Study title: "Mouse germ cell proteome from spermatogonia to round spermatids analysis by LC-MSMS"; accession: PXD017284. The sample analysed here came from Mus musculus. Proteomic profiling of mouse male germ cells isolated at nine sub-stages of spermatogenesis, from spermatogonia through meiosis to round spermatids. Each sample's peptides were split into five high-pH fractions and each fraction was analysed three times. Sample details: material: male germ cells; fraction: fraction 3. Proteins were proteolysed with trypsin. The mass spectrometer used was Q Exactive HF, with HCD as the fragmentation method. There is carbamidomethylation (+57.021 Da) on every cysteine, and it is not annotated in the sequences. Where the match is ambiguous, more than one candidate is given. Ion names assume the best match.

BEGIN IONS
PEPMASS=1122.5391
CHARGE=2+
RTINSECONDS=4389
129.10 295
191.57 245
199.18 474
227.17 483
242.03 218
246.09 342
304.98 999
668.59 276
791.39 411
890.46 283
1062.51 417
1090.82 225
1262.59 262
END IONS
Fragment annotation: 129.10 [y(1)-H2O], 199.18 [a(2)], 227.17 [b(2)], 246.09 [int MN], 791.39 [y(7)], 890.46 [y(8)], 1062.51 [y(10)]
Peptide call: LIMNPSYYSLGDVSQDSINK (possible, 60%) / another sequence or form (possible, 40%)
Measured neutral mass: 2243.064 Da